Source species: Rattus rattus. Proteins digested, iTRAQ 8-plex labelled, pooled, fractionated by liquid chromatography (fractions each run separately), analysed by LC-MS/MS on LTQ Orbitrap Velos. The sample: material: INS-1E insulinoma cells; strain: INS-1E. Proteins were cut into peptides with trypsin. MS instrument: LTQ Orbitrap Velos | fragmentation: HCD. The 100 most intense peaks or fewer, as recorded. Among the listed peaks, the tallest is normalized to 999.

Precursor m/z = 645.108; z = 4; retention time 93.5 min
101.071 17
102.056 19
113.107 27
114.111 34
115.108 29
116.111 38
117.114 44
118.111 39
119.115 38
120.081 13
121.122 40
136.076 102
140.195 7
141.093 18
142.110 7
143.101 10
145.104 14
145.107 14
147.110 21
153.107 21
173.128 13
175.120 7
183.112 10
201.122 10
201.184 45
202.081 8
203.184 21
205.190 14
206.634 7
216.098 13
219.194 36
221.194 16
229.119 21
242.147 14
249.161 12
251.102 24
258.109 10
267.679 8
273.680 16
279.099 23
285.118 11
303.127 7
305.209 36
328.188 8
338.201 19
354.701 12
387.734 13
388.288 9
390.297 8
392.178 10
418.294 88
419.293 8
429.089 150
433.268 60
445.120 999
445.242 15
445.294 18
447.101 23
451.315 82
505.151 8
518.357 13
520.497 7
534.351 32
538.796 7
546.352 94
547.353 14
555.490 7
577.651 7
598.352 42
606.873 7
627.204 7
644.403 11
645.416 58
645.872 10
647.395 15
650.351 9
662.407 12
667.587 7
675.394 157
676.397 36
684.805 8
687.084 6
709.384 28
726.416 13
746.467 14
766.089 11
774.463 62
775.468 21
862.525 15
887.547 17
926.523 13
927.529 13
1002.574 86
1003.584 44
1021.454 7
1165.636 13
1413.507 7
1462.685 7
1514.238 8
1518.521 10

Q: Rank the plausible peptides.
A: (itraq8)-LQEVLDYLTNSASLQM(ox)K(itraq8)
Probability: 0.99

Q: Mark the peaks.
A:
101.071 Q immonium
102.056 E immonium
113.107 reporter
114.111 reporter
115.108 reporter
116.111 reporter
117.114 reporter
118.111 reporter
119.115 reporter
121.122 reporter
136.076 Y immonium
285.118 int. TNS-H2O
303.127 int. TNS
305.209 cleaved tag
328.188 int. VLD
390.297 a1
392.178 int. LDY
418.294 b1
419.293 b1 13C
451.315 y1
518.357 a2
534.351 y2-CH4SO
546.352 b2
547.353 b2 13C
598.352 y2
647.395 a3
650.351 y9²⁺
662.407 y3-CH4SO
675.394 b3
676.397 b3 13C
709.384 y3-NH3
726.416 y3
746.467 a4
774.463 b4
775.468 b4 13C
862.525 y5-CH4SO
887.547 b5
926.523 y5
927.529 y5 13C
1002.574 b6
1003.584 b6 13C
1165.636 b7

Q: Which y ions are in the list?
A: y1, y2, y3, y5 and y9.

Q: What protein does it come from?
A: NEDD8-activating enzyme E1 catalytic subunit (Uba3, Q99MI7, Rattus norvegicus), residues 382 to 398.

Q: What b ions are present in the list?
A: b1, b2, b3, b4, b5, b6 and b7.